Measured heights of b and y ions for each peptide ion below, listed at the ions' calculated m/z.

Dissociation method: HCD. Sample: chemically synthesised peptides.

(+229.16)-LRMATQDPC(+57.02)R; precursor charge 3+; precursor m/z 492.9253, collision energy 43
175.119   73 [y1]
216.605   3 [y3++]
250.181   21 [b2++]
315.702   3 [b3++]
335.150   13 [y2]
343.254   19 [b1]
351.220   5 [b4++]
401.744   5 [b5++]
432.202   100 [y3]
465.773   8 [b6++]
499.355   3 [b2]
523.287   12 [b7++]
547.229   2 [y4]
701.433   1 [b4]
802.481   2 [b5]
847.373   1 [y7]
1045.566   1 [b7]

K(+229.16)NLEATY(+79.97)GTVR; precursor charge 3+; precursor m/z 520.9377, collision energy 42
175.119   42 [y1]
236.658   3 [b2++]
274.187   8 [y2]
375.235   3 [y3]
388.671   5 [y6++]
432.257   24 [y4]
472.308   100 [b2]
585.392   21 [b3]
675.286   19 [y5]
714.435   9 [b4]
776.334   18 [y6]
847.371   22 [y7]

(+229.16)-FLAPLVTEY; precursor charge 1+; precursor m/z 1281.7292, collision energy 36
377.239   81 [b1]
490.323   100 [b2]
561.360   89 [b3]
658.413   12 [b4]
721.377   1 [y6]
771.497   23 [b5]
870.565   7 [b6]
971.613   2 [b7]

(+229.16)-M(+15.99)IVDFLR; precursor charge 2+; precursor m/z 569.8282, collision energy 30
175.119   42 [y1]
288.203   2 [y2]
377.206   7 [b1]
435.271   100 [y3]
490.290   5 [b2]
550.298   3 [y4]
589.358   6 [b3]
649.367   5 [y5]
704.385   42 [b4]
762.451   10 [y6]
851.453   16 [b5]
964.538   8 [b6]

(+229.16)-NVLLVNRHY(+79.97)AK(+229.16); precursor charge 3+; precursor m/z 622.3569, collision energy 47
344.213   100 [b1]
376.276   57 [y1]
414.204   11 [y4++]
443.282   84 [b2]
447.313   45 [y2]
519.835   6 [b7++]
556.366   88 [b3]
588.364   6 [b8++]
669.450   56 [b4]
690.343   20 [y3]
768.518   21 [b5]
827.401   12 [y4]
882.561   10 [b6]

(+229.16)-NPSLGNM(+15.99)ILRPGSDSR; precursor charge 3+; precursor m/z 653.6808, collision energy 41
175.119   13 [y1]
262.151   100 [y2]
309.646   2 [y6++]
344.213   28 [b1]
441.266   2 [b2]
500.780   1 [y9++]
521.231   2 [y5]
528.298   10 [b3]
618.284   20 [y6]
641.382   5 [b4]
698.403   8 [b5]
808.415   1 [y15++]
812.446   10 [b6]

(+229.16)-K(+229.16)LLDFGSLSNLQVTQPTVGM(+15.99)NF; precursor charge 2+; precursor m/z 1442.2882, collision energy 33
280.129   11 [y2]
427.165   7 [y3]
484.186   7 [y4]
583.254   11 [y5]
587.428   15 [b1]
684.302   3 [y6]
700.512   8 [b2]
781.355   100 [y7]
813.596   11 [b3]
823.998   25 [b11++]
888.027   57 [b12++]
909.413   4 [y8]
928.623   48 [b4]
937.561   40 [b13++]
988.085   19 [b14++]
1010.461   2 [y9]
1052.114   20 [b15++]
1075.692   9 [b5]
1132.713   7 [b6]
1151.165   1 [b17++]
1200.699   1 [b18++]
1219.745   7 [b7]
1332.829   9 [b8]
1419.861   4 [b9]
1533.904   9 [b10]
1646.988   6 [b11]
1775.047   7 [b12]
1874.115   4 [b13]
1975.163   1 [b14]

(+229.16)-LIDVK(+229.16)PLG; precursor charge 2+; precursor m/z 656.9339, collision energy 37
286.176   12 [y3]
343.254   63 [b1]
456.338   26 [b2]
514.349   63 [b5++]
562.876   10 [b6++]
571.365   100 [b3]
619.418   14 [b7++]
643.434   43 [y4]
670.434   28 [b4]
742.502   33 [y5]
857.529   15 [y6]
970.613   17 [y7]
1027.692   2 [b5]

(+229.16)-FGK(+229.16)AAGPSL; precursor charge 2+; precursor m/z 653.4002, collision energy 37
132.102   1 [y1]
219.134   8 [y2]
316.187   30 [y3]
373.208   11 [y4]
377.239   31 [b1]
431.781   48 [b4++]
434.260   9 [b2]
444.245   3 [y5]
467.300   99 [b5++]
495.810   100 [b6++]
515.282   2 [y6]
544.337   9 [b7++]
587.853   55 [b8++]
791.518   11 [b3]
862.555   12 [b4]
872.540   4 [y7]
929.562   22 [y8]
933.592   13 [b5]
990.614   13 [b6]

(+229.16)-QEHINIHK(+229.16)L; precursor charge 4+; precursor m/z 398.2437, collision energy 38
312.669   75 [b3++]
313.713   16 [y3++]
358.229   33 [b1]
369.211   25 [b4++]
370.255   2 [y4++]
426.232   100 [b5++]
482.774   7 [b6++]
487.271   61 [b2]
489.360   63 [y2]
624.330   63 [b3]
626.419   14 [y3]
737.414   6 [b4]
739.503   4 [y4]
851.457   8 [b5]
853.546   2 [y5]
964.541   2 [b6]

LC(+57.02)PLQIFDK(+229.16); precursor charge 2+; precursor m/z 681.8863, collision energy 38
274.122   32 [b2]
371.175   16 [b3]
376.276   76 [y1]
491.303   40 [y2]
545.329   6 [y7++]
638.371   100 [y3]
751.455   63 [y4]
879.514   27 [y5]
992.598   9 [y6]
1089.651   27 [y7]

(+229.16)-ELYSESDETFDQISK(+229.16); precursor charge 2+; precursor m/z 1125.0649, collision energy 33
359.213   100 [b1]
376.276   84 [y1]
463.308   93 [y2]
472.297   85 [b2]
576.392   34 [y3]
635.360   60 [b3]
704.450   73 [y4]
722.392   23 [b4]
819.477   26 [y5]
851.435   49 [b5]
938.467   19 [b6]
966.546   18 [y6]
1053.494   50 [b7]
1067.593   13 [y7]
1182.536   26 [b8]
1196.636   26 [y8]
1283.584   11 [b9]
1398.695   24 [y10]
1545.679   25 [b11]
1614.770   11 [y12]